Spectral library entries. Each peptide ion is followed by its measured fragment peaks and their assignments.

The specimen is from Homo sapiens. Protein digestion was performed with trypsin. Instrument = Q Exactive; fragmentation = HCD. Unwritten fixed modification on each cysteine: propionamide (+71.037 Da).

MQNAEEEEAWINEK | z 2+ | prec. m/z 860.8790
120.081:16
129.102:17 "y1-H2O"
130.087:8 "y1-NH3"
136.076:10
147.113:18 "y1"
149.074:23
159.092:8 "immonium W"
175.119:18
186.088:7 "int NA"
201.122:7
243.079:13 "b2-NH3"
260.106:33 "b2"
270.108:6
351.203:22
373.172:9 "y3-NH3"
374.148:16 "b3"
389.182:9
390.198:27 "y3"
417.176:7
503.283:22 "y4"
545.270:9
563.282:100
623.279:7
662.345:10
689.361:21 "y5"
704.408:16
760.396:12 "y6"
809.377:10
844.453:6
862.957:11
889.442:8 "y7"
973.584:26
1018.488:12 "y8"
1020.513:8
1101.642:13
1147.528:12 "y9"
1276.563:11 "y10"
1347.599:10 "y11"
1348.621:10
1461.648:15 "y12"
Estimated confidence: 99%